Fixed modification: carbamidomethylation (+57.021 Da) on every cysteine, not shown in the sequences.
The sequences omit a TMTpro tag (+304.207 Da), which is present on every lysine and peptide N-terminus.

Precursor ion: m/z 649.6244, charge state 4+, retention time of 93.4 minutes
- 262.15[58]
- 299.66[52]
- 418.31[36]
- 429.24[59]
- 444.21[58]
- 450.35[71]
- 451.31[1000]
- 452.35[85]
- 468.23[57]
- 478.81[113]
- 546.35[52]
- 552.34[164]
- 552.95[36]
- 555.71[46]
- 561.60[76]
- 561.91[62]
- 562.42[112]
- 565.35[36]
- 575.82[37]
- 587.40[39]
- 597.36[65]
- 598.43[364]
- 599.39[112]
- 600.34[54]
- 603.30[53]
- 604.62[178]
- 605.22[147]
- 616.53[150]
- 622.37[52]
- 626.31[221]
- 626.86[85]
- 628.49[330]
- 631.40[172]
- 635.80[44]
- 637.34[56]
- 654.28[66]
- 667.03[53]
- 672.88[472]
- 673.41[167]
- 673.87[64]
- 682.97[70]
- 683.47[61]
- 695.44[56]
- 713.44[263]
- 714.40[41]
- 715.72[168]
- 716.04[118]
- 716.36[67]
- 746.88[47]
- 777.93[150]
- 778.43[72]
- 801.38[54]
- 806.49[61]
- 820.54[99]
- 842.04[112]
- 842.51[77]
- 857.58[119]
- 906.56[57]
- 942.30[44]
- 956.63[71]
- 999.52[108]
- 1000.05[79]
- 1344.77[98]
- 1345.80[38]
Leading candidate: LGATPIVM(+15.99)QLPIGAEADFK, probability 0.99
Modifications: oxidation on M8 | Chemical formula: C106[13C]14H197N23[15N]4O33S | Mass error: +1.8 ppm | Matched intensity: 58% | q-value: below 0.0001 | Observed mass: 2594.468 Da
Fragment matches:
* 451.31 = y(1)
* 598.43 = y(2)
* 713.44 = y(3)
* 626.31 = y(9)^2+
* 682.97 = y(10)^2+
* 746.88 = y(11)^2+
* 820.54 = y(12)^2+
* 418.31 = b(1)
* 546.35 = b(3)
* 857.58 = b(6)
* 956.63 = b(7)
* 478.81 = b(7)^2+
* 552.34 = b(8)^2+
* 616.53 = b(9)^2+
* 1344.77 = b(10)
* 672.88 = b(10)^2+
* 777.93 = b(12)^2+
* 806.49 = b(13)^2+
* 842.04 = b(14)^2+
* 906.56 = b(15)^2+
* 942.30 = b(16)^2+
* 999.52 = b(17)^2+
* 695.44 = y(3)-18
* 452.35 = y(1) M+1
* 599.39 = y(2) M+1
* 714.40 = y(3) M+1
* 1345.80 = b(10) M+1

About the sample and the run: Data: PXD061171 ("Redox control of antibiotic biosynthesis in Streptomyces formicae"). organism=Streptomyces formicae. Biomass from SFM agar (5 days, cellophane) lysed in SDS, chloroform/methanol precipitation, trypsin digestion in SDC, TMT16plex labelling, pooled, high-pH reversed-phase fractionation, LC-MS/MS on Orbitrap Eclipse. Sample conditions: material: whole-cell biomass; medium: SFM agar; time: 5 days growth. Cleavage enzyme: trypsin. These are CID spectra acquired on Orbitrap Eclipse. Expect fragment mass errors of up to 0.5 m/z.